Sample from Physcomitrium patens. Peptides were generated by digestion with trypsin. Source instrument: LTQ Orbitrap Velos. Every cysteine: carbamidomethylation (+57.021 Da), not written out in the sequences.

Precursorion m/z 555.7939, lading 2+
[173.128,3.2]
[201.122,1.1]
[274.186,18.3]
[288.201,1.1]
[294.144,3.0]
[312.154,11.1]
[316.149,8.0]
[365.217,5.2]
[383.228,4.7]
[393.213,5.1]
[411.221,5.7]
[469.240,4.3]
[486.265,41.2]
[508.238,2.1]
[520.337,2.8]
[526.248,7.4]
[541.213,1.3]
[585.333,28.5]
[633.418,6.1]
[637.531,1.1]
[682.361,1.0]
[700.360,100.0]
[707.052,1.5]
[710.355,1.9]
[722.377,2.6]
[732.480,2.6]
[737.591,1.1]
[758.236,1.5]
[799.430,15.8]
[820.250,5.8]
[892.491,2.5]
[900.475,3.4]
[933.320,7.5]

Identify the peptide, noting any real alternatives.
(-17.03)-QVTVDVPDVR [0.99]

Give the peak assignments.
int VT-CO at 173.128 | int VT at 201.122 | y2+ at 274.186 | b3-H2O+ at 294.144 | b3+ at 312.154 | int TVD at 316.149 | a4+ at 383.228 | b4-H2O+ at 393.213 | b4+ at 411.221 | y4-NH3+ at 469.240 | y4+ at 486.265 | b5-H2O+ at 508.238 | b5+ at 526.248 | y5+ at 585.333 | y6+ at 700.360 | y7+ at 799.430 | y8+ at 900.475

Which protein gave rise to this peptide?
AAA+ ATPase domain-containing protein (LOC112275748, A0A2K1IJD0), residues 398 to 407.

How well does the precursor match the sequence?
The theoretical value, m/z 555.7931, yields a relative error of +1.4 ppm.

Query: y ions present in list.
y2, y4, y5, y6, y7 and y8.